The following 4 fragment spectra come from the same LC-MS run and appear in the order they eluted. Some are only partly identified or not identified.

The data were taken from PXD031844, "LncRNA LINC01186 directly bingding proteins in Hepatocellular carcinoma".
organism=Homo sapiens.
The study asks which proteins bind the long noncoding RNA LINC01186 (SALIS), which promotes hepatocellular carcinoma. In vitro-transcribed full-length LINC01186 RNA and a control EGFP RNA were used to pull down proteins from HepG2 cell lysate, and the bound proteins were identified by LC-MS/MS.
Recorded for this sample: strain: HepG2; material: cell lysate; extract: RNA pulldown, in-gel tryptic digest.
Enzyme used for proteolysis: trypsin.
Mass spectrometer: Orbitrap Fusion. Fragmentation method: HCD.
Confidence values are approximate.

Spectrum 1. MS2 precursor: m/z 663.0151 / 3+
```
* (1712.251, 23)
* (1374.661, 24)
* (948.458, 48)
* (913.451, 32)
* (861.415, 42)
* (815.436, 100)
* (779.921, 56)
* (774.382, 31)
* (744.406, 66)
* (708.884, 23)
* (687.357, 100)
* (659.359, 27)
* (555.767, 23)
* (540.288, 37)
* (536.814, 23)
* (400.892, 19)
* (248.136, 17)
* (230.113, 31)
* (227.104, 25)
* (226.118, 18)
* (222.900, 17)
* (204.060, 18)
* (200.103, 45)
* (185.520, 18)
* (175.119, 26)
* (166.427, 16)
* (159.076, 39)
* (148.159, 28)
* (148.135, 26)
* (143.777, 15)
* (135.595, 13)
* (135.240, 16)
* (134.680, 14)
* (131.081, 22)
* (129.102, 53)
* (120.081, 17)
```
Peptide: SAAQAAAQTN(+0.98)SNAAGKQLRK
P(correct): 0.75
Also possible: SAAQAAAQ(+0.98)TNSNAAGKQLRK - 0.10
Organism: Homo sapiens
Peaks accounted for under the best match: y1-H2O 129.102 | a2 131.081 | b2 159.076 | internal AAG 200.103 | b3 230.113 | y10 2+ 536.814 | y13 2+ 708.884 | y14 2+ 744.406 | y15 2+ 779.921 | y16 2+ 815.436

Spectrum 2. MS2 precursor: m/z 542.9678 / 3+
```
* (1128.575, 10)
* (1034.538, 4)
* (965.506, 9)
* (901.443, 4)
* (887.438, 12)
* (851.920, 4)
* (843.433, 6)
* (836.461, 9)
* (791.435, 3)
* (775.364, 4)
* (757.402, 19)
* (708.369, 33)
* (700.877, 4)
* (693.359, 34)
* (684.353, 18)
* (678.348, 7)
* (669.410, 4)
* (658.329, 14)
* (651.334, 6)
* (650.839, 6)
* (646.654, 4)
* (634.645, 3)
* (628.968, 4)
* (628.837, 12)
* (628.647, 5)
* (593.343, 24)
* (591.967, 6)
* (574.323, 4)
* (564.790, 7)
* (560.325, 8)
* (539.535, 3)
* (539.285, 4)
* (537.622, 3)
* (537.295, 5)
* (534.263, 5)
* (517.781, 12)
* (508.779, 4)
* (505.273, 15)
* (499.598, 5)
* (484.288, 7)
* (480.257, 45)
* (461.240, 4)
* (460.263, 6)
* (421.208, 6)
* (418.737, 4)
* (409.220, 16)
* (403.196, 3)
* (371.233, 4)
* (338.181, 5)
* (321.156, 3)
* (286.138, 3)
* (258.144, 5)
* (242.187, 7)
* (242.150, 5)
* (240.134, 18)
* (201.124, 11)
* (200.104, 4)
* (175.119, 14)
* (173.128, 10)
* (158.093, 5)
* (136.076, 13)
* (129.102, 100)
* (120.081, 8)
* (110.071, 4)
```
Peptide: none found

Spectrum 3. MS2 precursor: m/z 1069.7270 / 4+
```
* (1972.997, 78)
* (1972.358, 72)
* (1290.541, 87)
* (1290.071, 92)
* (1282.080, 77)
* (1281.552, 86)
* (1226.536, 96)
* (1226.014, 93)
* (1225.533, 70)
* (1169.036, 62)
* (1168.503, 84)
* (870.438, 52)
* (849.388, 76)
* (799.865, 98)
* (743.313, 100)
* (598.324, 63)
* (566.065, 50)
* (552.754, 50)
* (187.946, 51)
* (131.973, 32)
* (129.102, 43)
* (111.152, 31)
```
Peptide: SKEGHSLEMENENLVEN(+0.98)GADSDEDDNSFLKQQSPQEPK
P(correct): 0.35
Also possible: SKEGHSLEMENENLVENGADSDEDDN(+0.98)SFLKQQSPQEPK - 0.15
Peaks accounted for under the best match: y1-H2O 129.102 | y5 598.324 | b13 2+ 743.313 | b14 2+ 799.865 | b15 2+ 849.388 | y22 2+ 1225.533 | y23-NH3 2+ 1281.552 | y23 2+ 1290.071

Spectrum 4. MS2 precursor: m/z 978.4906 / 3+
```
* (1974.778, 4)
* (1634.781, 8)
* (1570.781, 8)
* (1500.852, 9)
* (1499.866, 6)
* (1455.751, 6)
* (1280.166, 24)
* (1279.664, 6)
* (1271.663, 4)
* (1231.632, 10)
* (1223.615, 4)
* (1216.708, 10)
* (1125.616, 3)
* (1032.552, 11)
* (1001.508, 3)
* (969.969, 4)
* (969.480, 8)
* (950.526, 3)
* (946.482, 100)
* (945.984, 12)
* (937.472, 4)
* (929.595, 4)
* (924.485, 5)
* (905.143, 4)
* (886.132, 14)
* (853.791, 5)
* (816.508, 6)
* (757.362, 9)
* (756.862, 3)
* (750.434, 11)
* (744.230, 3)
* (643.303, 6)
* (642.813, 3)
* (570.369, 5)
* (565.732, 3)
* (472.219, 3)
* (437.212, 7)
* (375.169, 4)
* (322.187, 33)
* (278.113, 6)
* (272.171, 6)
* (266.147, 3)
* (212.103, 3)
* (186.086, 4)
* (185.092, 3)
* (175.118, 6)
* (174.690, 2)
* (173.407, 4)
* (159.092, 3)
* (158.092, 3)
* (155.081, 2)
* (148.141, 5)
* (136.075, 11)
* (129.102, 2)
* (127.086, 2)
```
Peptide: YGGPPPDSVYSGQQ(+0.98)PSVGTEIFVGKIPR
P(correct): 0.40
Also possible: YGGPPPDSVYSGQ(+0.98)QPSVGTEIFVGKIPR - 0.40
Peaks accounted for under the best match: imm Y 136.075 | y1-NH3 158.092 | y1 175.118 | internal GGP 212.103 | y2 272.171 | b3 278.113 | b4 375.169 | b5 472.219 | y5 570.369 | y14 2+ 750.434 | y7 816.508 | y25 3+ 886.132 | y8 929.595 | y19 2+ 1032.552 | y11 1216.708 | y23 2+ 1231.632 | y24-NH3 2+ 1271.663 | y24 2+ 1280.166 | y14 1499.866